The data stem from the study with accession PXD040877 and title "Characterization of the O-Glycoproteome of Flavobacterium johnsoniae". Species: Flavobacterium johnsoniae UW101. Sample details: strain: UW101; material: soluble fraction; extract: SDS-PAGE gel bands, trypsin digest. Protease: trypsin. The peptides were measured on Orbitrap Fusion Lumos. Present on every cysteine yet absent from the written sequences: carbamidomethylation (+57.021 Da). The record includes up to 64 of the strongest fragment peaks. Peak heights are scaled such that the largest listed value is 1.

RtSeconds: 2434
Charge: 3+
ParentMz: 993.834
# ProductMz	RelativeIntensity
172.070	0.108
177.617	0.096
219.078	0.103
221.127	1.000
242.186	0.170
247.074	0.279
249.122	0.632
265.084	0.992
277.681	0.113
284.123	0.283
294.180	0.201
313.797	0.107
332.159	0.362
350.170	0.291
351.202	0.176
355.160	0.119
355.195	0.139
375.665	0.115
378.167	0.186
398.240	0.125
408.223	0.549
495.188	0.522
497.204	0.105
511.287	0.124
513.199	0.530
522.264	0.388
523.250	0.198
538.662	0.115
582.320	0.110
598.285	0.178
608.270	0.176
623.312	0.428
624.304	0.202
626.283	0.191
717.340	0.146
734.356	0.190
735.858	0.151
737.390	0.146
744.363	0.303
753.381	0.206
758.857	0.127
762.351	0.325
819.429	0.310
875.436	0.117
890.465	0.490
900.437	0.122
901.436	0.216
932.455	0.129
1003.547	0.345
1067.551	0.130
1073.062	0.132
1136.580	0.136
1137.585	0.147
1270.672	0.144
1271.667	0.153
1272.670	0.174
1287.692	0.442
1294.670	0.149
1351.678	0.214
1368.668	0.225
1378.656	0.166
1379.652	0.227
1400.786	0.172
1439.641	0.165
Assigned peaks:
a2: 221.127
TM[Dioxidation] internal: 265.084
b2: 249.122
y4: 408.223
b4: 513.199
b4-H2O: 495.188
y9-CH4SO: 890.465
y13-CH4SO: 1287.692
y6: 623.312
y5: 522.264
b3-H2O: 332.159
y10-CH4SO: 1003.547
y8-CH4SO: 819.429
b3: 350.170
PDA internal: 284.123
TM[Dioxidation]-H2O internal: 247.074
b13 13C: 1379.652
y2: 294.180
b5: 626.283
TM[Dioxidation]I internal: 378.167
a5: 598.285
y3: 351.202
b5-H2O: 608.270
y14-CH4SO: 1400.786
IK internal: 242.186
b13: 1378.656
y12: 1294.670
y10: 1067.551
IGNI internal: 398.240
b17 2+: 900.437
NG internal: 172.070
AM[Oxidation] internal: 219.078
Possible peptides:
- TFTM[Dioxidation]IKPDAVANGHIGNILAM[Oxidation]ITNGGFK: high, 90%
Modified residues: dioxidation on M4 and oxidation on M21; Molecular formula: C131H211N35O40S2; Matched intensity: 67%; Backbone bonds with an ion: 13 of 27; Source protein: Nucleoside diphosphate kinase (ndk, A5F9Z6); Taxon: Flavobacterium johnsoniae; Neutral mass: 2978.480 Da